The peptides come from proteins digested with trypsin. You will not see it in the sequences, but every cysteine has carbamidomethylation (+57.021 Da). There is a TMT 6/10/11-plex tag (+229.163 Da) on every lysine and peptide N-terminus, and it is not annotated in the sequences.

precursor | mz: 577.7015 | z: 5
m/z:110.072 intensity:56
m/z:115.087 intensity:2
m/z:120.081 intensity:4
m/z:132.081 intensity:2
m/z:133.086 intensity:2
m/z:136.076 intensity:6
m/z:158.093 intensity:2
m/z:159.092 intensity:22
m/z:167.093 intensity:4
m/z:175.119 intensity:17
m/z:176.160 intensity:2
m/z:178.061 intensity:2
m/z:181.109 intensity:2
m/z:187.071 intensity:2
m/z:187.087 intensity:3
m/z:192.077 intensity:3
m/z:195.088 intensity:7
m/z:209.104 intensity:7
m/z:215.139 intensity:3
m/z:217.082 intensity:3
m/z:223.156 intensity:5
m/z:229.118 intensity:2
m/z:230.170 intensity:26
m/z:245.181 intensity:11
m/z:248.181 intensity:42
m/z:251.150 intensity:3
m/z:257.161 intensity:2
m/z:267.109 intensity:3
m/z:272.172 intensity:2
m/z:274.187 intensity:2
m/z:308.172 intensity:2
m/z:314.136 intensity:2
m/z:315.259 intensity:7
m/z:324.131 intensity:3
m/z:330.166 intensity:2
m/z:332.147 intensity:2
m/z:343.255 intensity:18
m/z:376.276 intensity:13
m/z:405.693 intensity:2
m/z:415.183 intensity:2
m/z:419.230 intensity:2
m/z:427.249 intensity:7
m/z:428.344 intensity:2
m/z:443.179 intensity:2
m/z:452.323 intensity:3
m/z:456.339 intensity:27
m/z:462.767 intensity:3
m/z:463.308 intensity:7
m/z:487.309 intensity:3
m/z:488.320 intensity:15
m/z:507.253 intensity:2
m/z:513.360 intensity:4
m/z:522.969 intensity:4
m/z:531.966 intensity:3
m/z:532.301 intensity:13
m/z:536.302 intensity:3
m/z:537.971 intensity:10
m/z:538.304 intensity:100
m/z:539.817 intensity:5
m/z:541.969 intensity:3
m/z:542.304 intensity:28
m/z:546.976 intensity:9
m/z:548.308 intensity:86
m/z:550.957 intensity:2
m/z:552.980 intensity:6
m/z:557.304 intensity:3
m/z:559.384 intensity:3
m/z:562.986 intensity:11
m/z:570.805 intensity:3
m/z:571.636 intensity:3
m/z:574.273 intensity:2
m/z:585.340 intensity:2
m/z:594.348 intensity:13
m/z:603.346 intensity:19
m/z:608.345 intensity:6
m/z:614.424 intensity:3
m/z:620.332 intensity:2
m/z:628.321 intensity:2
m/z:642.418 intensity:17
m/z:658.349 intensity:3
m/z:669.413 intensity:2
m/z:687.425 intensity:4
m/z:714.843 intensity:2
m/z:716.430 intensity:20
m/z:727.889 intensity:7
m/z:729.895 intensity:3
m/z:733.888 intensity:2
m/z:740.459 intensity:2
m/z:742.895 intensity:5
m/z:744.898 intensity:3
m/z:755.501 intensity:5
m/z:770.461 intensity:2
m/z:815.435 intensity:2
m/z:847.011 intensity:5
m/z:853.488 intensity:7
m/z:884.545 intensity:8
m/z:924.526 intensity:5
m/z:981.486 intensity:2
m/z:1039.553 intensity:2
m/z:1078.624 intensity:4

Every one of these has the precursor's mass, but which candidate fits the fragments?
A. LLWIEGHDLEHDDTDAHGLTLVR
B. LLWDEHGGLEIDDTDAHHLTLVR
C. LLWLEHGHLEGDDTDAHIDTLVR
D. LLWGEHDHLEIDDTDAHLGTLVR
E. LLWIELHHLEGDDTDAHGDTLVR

Final answer: C, LLWLEHGHLEGDDTDAHIDTLVR.

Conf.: almost certain
Annotation: Imm-H = 110.072, y1-NH3 = 158.093, Imm-W = 159.092, y1 = 175.119, tag ion = 230.170, y2-NH3 = 257.161, y2 = 274.187, GHL internal = 308.172, a1 = 315.259, EHG internal = 324.131, IDT internal = 330.166, HGH internal = 332.147, b1 = 343.255, LEGD internal = 415.183, y7++ = 427.249, a2 = 428.344, b2 = 456.339, y8++ = 462.767, y4 = 488.320, b7++ = 539.817, y10++ = 570.805, y5-H2O = 585.340, y5 = 603.346, b8++ = 608.345, a3 = 614.424, y11++ = 628.321, b3 = 642.418, y6 = 716.430, b4 = 755.501, b12++ = 815.435, y7 = 853.488, b5 = 884.545, y8 = 924.526, y9 = 1039.553, b7 = 1078.624